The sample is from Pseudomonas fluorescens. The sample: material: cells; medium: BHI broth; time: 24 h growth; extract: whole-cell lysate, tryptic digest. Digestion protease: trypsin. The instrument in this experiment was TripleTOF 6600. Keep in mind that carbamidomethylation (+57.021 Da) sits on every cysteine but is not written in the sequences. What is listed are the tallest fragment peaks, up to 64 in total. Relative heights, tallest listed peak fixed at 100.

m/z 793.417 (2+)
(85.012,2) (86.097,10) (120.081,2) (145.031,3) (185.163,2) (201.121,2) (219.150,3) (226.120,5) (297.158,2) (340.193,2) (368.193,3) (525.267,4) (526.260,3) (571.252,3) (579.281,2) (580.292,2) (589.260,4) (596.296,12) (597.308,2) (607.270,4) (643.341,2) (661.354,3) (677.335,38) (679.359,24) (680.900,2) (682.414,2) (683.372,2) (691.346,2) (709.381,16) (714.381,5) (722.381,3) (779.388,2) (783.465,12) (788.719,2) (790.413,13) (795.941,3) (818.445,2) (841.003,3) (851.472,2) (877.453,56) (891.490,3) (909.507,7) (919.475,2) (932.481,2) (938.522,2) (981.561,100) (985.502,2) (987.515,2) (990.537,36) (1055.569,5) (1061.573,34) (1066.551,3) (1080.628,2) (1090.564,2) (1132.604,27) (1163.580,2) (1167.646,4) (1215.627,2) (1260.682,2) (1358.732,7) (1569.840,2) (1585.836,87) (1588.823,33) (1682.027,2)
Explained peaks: 580.29 [y5] | 677.34 [y6] | 790.41 [y7] | 877.45 [y8] | 990.54 [y9] | 1061.57 [y10] | 1132.60 [y11] | 1260.68 [y12] | 679.36 [y13^2] | 525.27 [b5] | 596.30 [b6] | 709.38 [b7] | 909.51 [b9] | 579.28 [b6-NH3] | 779.39 [b8-NH3] | 891.49 [b9-H2O] | 201.12 [a2] | 1585.84 [parent] | 226.12 [internal-PQ] | 297.16 [internal-PQA] | 368.19 [internal-PQAA] | 86.10 [imm L/I] | 120.08 [imm F]
Possible sequences:
* LDPQAAISLPNFGSR, 99%
Mods: none
Formula: C70H112N20O22
Monoisotopic mass: 1584.8260 Da
Cleavages seen: 9 of 14
Residues whose order the peaks leave open: L1-D2, N11-R15